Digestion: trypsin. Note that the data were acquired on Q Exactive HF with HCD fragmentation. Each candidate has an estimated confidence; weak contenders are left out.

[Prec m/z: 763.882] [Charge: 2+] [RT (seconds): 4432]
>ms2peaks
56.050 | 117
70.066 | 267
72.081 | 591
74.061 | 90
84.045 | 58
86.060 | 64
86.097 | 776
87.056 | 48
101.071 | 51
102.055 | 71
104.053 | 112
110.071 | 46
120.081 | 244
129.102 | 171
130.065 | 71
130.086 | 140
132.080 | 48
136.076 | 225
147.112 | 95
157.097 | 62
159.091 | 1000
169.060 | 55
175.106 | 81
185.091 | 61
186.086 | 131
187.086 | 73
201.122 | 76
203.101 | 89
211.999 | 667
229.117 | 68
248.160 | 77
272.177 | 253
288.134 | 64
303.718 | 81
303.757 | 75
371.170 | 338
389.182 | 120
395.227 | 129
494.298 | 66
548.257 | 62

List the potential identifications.
TTWIGDMVEVFTK [0.99]

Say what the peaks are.
- y1, 147.11
- y2, 248.16
- y3, 395.23
- y4, 494.30
- b2, 203.10
- b3, 389.18
- y1-H2O, 129.10
- y1-NH3, 130.09
- b2-H2O, 185.09
- b3-H2O, 371.17
- a1, 74.06
- a2, 175.11
- internal-VE-CO, 201.12
- internal-VE, 229.12
- internal-TW, 288.13
- V immonium, 72.08
- E-H2O immonium, 84.05
- L/I immonium, 86.10
- E immonium, 102.06
- M immonium, 104.05
- F immonium, 120.08
- W immonium, 159.09

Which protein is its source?
PTS_EIIC_2 domain (Does not regulate perfringolysin expression) (PfoR) (R53137_KAKDMLNK_01047, A0ABM9MWU8), residues 190 to 202; number of other genes with the same peptide: 1.

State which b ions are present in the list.
b2 and b3.

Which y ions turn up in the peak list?
y1, y2, y3 and y4.

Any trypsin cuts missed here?
No site was missed.